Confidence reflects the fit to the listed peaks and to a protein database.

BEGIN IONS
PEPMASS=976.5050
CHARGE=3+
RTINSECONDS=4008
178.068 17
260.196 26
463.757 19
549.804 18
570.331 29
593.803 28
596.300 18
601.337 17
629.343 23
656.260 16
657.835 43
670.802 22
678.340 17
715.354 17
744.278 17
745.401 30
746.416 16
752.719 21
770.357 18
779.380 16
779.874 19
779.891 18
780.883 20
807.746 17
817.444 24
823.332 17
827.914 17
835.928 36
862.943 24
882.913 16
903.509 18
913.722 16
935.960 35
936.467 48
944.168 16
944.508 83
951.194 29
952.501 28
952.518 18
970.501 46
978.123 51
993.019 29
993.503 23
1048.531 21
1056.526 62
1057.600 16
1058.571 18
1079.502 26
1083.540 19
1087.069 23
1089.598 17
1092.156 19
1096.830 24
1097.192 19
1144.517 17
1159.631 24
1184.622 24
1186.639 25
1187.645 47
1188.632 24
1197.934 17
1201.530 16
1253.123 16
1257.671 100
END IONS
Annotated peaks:
m/z 260.196: y2
m/z 463.757: y8-H2O^2+
m/z 570.331: b4
m/z 593.803: b10^2+
m/z 629.343: y11^2+
m/z 657.835: b11^2+
m/z 715.354: b12^2+
m/z 745.401: y6
m/z 779.380: b13^2+
m/z 835.928: b14^2+
m/z 862.943: y15-NH3^2+
m/z 935.960: b16^2+
m/z 936.467: b16^2+ M+1
m/z 944.508: y8
m/z 970.501: precursor-H2O^3+
m/z 1056.526: b18^2+
m/z 1057.600: y9
m/z 1083.540: b19-NH3^2+
m/z 1186.639: y10
m/z 1257.671: y11
Call: [+57.0215]-RKLDGETTDLQDQIAELQAQIDELK
P(correct): 0.30
Not ruled out: RKLD[+57.0215]GETTDLQDQIAELQAQIDELK, probability 0.10; RKLDGE[+57.0215]TTDLQDQIAELQAQIDELK, probability 0.05; RKLDGETTD[+57.0215]LQDQIAELQAQIDELK, probability 0.05
Positional isomers that this scan does not fully resolve.

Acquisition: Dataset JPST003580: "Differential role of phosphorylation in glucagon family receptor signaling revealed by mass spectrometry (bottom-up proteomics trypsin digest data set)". The analysed material came from Homo sapiens. enzyme=trypsin.